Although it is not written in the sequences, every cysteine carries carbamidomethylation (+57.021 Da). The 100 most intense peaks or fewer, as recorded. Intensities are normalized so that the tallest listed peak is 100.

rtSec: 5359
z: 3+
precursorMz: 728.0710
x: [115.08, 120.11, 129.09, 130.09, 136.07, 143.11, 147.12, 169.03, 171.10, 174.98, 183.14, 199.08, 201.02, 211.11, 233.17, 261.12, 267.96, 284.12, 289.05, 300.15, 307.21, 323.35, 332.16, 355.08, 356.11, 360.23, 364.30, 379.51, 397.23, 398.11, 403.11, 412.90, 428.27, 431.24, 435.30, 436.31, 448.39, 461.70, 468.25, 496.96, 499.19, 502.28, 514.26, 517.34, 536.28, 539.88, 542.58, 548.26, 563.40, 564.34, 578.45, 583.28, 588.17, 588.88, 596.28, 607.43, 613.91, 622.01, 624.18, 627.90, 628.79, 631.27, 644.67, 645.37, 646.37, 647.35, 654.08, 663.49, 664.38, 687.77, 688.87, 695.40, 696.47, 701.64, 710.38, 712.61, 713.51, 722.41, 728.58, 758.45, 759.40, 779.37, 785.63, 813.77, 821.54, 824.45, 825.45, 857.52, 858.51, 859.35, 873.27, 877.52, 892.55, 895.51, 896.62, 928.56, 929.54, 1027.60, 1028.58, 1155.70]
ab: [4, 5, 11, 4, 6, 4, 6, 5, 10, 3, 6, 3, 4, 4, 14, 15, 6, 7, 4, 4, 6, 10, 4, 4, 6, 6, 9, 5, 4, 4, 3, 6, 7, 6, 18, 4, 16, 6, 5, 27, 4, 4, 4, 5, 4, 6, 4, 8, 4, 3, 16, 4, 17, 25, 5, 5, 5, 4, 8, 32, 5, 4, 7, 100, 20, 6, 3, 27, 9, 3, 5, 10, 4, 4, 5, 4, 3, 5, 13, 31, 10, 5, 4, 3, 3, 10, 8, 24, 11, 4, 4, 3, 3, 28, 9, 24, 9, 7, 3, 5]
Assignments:
- 147.12: y1+ +K
- 307.21: y2+ +C
- 364.30: y3+ +G
- 435.30: y4+ +A
- 548.26: y5+ +I
- 645.37: y6+ +P
- 323.35: y6++
- 758.45: y7+ +L
- 857.52: y8+ +V
- 928.56: y9+ +A
- 428.27: b4+
- 596.28: b6+ +PA
- 695.40: b7+ +V
- 824.45: b8+ +E
- 895.51: b9+ +A
- 448.39: b9++
- 496.96: b10++ +P
- 1155.70: b11+ +Y
- 627.90: b12++ +V
- 663.49: b13++ +A
- 129.09: y1-H2O+
- 877.52: b9-H2O+
- 578.45: b11++ or b6-H2O+
- 136.07: immonium Y
- 436.31: y4+ iso1
- 646.37: y6+ iso1
- 696.47: b7+ iso1
- 759.40: y7+ iso1
- 858.51: y8+ iso1
- 896.62: b9+ iso1
- 929.54: y9+ iso1
Rank 1: KLADPAVEAPYVAVLPIAGCK - very high, 99%
Mods: only the fixed ones | Error: +2.0 ppm | Intensity explained: 57% | Bond coverage: 16 of 20 | Source protein: Histidine-type phosphatase (N4G62_01810, A0ABU5LLZ3) | Protein positions: 368-388 | Measured neutral mass: 2181.191 Da

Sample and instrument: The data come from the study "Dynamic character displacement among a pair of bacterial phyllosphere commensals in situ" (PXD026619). The study covers Rhizobium sp. Leaf68 and Sphingomonas sp. Leaf257. The protein sample was treated with trypsin for digestion. The measurements used Orbitrap Fusion as the mass spectrometer and HCD for fragmentation. MS2 resolution: low (0.5 m/z tolerance).